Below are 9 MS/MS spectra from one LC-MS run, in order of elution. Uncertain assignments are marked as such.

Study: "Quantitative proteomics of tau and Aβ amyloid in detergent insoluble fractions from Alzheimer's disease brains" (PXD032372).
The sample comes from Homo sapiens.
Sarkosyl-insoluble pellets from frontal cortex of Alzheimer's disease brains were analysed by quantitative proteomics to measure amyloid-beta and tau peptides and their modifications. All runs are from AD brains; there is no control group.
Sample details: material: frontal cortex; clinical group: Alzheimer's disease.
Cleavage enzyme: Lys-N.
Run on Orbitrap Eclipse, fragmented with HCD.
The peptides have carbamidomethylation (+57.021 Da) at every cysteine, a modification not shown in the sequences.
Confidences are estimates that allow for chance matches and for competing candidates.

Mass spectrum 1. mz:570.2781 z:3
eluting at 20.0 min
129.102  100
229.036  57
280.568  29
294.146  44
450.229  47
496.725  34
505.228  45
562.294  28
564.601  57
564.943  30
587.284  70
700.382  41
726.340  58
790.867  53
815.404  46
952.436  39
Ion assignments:
m/z 450.23: y4
m/z 587.28: y5
m/z 294.15: y5 2+
m/z 700.38: y6
m/z 815.40: y7
m/z 952.44: y8
m/z 726.34: y12 2+
m/z 790.87: y13 2+
m/z 505.23: b8 2+
m/z 496.73: b8-NH3 2+
m/z 564.60: prec-NH3 3+
Call: KEEQELHDIHSTRS
ID confidence: probable, 90%
Calculated monoisotopic mass: 1707.8176 Da; Mass error: -3.0 ppm; Bonds covered: 7 of 13; Neutral mass: 1707.812 Da

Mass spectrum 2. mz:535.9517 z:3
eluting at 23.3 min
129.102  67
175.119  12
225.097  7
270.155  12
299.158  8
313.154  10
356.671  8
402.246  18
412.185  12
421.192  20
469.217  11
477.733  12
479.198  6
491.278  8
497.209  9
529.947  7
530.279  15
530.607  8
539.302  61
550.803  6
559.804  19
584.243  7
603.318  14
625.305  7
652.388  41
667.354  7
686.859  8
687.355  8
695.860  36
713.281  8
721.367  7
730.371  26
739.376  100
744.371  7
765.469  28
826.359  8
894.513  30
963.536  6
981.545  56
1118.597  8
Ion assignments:
m/z 175.12: y1
m/z 402.25: y3
m/z 539.30: y4
m/z 270.16: y4 2+
m/z 652.39: y5
m/z 765.47: y6
m/z 894.51: y7
m/z 981.55: y8
m/z 491.28: y8 2+
m/z 1118.60: y9
m/z 559.80: y9 2+
m/z 603.32: y10 2+
m/z 667.35: y12 2+
m/z 695.86: y13 2+
m/z 739.38: y14 2+
m/z 625.31: b7
m/z 313.15: b7 2+
m/z 356.67: b8 2+
m/z 421.19: b9 2+
m/z 477.73: b10 2+
m/z 963.54: y8-H2O
m/z 550.80: y9-H2O 2+
m/z 686.86: y13-H2O 2+
m/z 687.36: y13-NH3 2+
m/z 730.37: y14-H2O 2+
m/z 412.19: b9-H2O 2+
m/z 469.22: b10-NH3 2+
m/z 529.95: prec-H2O 3+
m/z 530.28: prec-NH3 3+
m/z 225.10: SH internal
Call: KSGGASHSELIHNLR
ID confidence: confident, 99%
Calculated monoisotopic mass: 1604.8383 Da; Mass error: -3.1 ppm; Bonds covered: 12 of 14; Neutral mass: 1604.833 Da

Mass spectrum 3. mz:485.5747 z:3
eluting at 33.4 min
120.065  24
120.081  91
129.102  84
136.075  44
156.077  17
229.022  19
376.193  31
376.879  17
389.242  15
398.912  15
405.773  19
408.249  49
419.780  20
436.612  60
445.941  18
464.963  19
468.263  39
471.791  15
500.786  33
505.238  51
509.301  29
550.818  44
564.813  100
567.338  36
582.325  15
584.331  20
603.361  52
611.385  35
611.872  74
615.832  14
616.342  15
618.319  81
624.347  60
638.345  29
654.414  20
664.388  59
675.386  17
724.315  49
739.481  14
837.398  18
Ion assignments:
m/z 376.19: y3
m/z 505.24: y4
m/z 618.32: y5
m/z 724.32: b6
m/z 837.40: b7
m/z 136.08: imm(Y)
Call: KEESSYILESNR
ID confidence: probable, 90%
Calculated monoisotopic mass: 1453.7049 Da; Mass error: -1.8 ppm; Bonds covered: 4 of 11; Neutral mass: 1453.702 Da

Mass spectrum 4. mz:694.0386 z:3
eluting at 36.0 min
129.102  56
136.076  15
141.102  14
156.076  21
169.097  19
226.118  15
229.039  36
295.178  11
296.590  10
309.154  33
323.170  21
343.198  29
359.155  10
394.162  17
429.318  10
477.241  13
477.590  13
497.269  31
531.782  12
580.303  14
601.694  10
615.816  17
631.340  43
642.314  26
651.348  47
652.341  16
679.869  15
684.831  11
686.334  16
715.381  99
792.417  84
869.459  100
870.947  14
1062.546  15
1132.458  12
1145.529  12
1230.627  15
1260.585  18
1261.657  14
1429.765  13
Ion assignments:
m/z 343.20: y4
m/z 497.27: y6
m/z 651.35: y8
m/z 1261.66: b12
m/z 631.34: b12 2+
m/z 679.87: b13 2+
m/z 1429.77: b14
m/z 715.38: b14 2+
m/z 792.42: b16 2+
m/z 869.46: b18 2+
m/z 141.10: AP-CO internal
m/z 169.10: AP internal
m/z 226.12: PQ internal
m/z 309.15: PGPG internal
m/z 323.17: PAPG internal
m/z 477.24: PAPGPG internal
Call: KAPQQGRAPQAQPAPGPGPAGV
ID confidence: possible, 60%
Neutral mass: 2079.094 Da

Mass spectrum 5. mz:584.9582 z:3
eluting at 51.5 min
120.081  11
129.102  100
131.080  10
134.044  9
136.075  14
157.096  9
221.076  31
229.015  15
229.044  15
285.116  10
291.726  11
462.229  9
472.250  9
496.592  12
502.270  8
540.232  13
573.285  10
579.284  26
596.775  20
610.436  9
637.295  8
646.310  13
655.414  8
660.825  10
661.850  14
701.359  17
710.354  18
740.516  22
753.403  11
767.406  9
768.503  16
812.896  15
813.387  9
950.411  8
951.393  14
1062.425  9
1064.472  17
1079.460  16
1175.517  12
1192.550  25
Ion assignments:
m/z 134.04: y1
m/z 221.08: y2
m/z 812.90: y13 2+
m/z 950.41: b7
m/z 1079.46: b8
m/z 540.23: b8 2+
m/z 1192.55: b9
m/z 596.78: b9 2+
m/z 660.83: b10 2+
m/z 710.35: b11 2+
m/z 1062.43: b8-NH3
m/z 1175.52: b9-NH3
m/z 701.36: b11-H2O 2+
m/z 579.28: prec-NH3 3+
m/z 136.08: imm(Y)
Call: KEDRYEEEIKVLSD
ID confidence: confident, 99%
Calculated monoisotopic mass: 1751.8578 Da; Mass error: -2.8 ppm; Bonds covered: 8 of 13; Neutral mass: 1751.853 Da

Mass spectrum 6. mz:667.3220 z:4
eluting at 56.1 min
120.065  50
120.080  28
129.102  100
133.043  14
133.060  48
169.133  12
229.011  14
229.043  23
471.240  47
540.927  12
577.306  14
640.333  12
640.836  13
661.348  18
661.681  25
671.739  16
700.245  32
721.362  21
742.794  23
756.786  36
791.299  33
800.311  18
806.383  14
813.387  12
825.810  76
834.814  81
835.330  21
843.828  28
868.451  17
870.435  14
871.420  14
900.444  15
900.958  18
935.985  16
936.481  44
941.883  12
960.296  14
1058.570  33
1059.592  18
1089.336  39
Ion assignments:
m/z 721.36: y7
m/z 868.45: y8
m/z 577.31: b10 2+
m/z 661.35: b11-H2O 2+
m/z 120.08: imm(F)
m/z 133.04: imm(C(cam))
Call: KEQGQNLARQWNNCAFLESSAKS
ID confidence: possible, 60%
Neutral mass: 2665.259 Da

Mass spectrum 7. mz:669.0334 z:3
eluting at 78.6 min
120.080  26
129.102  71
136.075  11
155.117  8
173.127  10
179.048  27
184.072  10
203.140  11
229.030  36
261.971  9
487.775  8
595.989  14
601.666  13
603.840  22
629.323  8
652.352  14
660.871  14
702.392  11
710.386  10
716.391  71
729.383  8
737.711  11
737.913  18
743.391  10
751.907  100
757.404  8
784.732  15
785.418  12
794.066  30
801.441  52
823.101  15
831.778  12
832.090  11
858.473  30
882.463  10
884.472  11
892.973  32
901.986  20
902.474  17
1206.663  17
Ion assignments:
m/z 203.14: y2
m/z 702.39: y7
m/z 1206.66: b11
m/z 603.84: b11 2+
m/z 652.35: b12 2+
m/z 716.39: b13 2+
m/z 751.91: b14 2+
m/z 801.44: b15 2+
m/z 858.47: b16 2+
m/z 901.99: b17 2+
m/z 629.32: b6-NH3
m/z 743.39: b14-NH3 2+
m/z 892.97: b17-H2O 2+
m/z 120.08: imm(F)
Call: KALTTMGFRLSPQAVNSIA
ID confidence: probable, 90%
Calculated monoisotopic mass: 2004.0826 Da; Mass error: -2.1 ppm; Bonds covered: 7 of 18; Neutral mass: 2004.078 Da

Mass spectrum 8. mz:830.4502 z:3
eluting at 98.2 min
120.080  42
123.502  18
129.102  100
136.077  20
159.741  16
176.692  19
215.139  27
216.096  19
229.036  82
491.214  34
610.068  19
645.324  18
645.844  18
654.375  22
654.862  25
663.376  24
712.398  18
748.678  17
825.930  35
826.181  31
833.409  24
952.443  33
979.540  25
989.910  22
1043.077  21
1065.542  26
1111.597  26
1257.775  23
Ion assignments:
m/z 952.44: y8
m/z 1065.54: y9
m/z 712.40: b6
m/z 1111.60: b10
m/z 663.38: b12 2+
m/z 215.14: y2-H2O
m/z 979.54: b9-H2O
m/z 654.38: b12-H2O 2+
m/z 654.86: b12-NH3 2+
Call: KLQNLDALTNLTVLSM(ox)QSNRLT
ID confidence: possible, 60%
Neutral mass: 2488.329 Da

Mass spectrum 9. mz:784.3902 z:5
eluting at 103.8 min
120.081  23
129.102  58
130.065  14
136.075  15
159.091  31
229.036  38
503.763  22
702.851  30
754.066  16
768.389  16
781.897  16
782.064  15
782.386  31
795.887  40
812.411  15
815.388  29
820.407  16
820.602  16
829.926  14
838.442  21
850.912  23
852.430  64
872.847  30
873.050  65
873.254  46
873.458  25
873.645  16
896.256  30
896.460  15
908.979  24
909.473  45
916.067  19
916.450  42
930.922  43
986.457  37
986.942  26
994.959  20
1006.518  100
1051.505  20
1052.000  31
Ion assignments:
m/z 812.41: y7
m/z 909.47: y8
m/z 1006.52: y9
m/z 503.76: y9 2+
m/z 815.39: y14 2+
m/z 850.91: y15 2+
m/z 930.92: y16 2+
m/z 994.96: y17 2+
m/z 1051.51: y18 2+
m/z 702.85: b12 2+
m/z 795.89: b13 2+
m/z 852.43: b14 2+
m/z 908.98: b15 2+
m/z 986.46: y17-NH3 2+
m/z 120.08: imm(F)
m/z 136.08: imm(Y)
m/z 159.09: imm(W)
m/z 1052.00: y18 2+ 13C
Call: KYDADLENKLVDWIILQCAEDIEHPPPGRAHFQ
ID confidence: probable, 90%
Calculated monoisotopic mass: 3916.9207 Da; Mass error: -1.5 ppm; Bonds covered: 11 of 32; Neutral mass: 3916.915 Da